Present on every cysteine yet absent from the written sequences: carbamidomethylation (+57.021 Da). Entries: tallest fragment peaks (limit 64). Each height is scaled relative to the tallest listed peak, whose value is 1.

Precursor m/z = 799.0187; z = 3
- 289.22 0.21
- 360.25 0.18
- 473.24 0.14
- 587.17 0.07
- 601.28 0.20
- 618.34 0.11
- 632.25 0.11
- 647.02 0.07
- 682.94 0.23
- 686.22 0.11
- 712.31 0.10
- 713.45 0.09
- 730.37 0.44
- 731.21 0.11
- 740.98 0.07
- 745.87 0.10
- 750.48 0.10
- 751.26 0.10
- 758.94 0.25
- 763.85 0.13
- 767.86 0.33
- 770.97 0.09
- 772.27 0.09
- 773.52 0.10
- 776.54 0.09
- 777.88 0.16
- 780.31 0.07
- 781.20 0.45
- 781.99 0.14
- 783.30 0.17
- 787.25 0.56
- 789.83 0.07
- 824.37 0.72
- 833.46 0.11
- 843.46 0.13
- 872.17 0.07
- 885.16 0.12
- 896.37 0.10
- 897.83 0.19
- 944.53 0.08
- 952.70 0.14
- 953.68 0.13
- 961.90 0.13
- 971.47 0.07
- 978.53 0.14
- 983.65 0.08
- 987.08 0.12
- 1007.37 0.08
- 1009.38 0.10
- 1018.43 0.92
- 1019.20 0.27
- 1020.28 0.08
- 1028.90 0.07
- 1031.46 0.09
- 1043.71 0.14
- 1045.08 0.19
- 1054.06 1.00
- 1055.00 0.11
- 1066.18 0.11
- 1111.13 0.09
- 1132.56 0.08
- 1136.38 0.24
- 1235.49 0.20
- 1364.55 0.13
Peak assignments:
| m/z | ion |
|---|---|
| 289.22 | y2+ |
| 360.25 | y3+ |
| 473.24 | y4+ |
| 587.17 | b4+ |
| 601.28 | y5+ |
| 618.34 | b10++ |
| 682.94 | b11++ |
| 730.37 | y6+ |
| 731.21 | y6+ iso1 |
| 767.86 | b13-H2O++ |
| 824.37 | b14-H2O++ |
| 833.46 | b14++ |
| 843.46 | y7+ |
| 897.83 | b15++ |
| 944.53 | y8+ |
| 961.90 | b16++ |
| 978.53 | y17++ |
| 1007.37 | b8+ |
| 1018.43 | b17++ |
| 1031.46 | y9+ |
| 1045.08 | b18-H2O++ |
| 1054.06 | b18++ |
| 1111.13 | b19++ |
| 1136.38 | b9+ |
| 1235.49 | b10+ |
| 1364.55 | b11+ |
Interpretation: M(+15.99)YEFSDM(+15.99)AEVESTLEQLANR, 0.99
PTMs: oxidation on M1 and oxidation on M7
Theoretical neutral mass: 2394.0355 Da
Bonds covered: 14 of 19
Taxon: Escherichia coli

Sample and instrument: Organism of origin: Escherichia coli. Sample conditions: method: C18 nanoLC, Orbitrap Fusion Lumos, positive mode, DDA CID. Enzyme used for proteolysis: trypsin. Peptide fragmentation: CID. Fragment masses are of low resolution, good to about 0.5 m/z.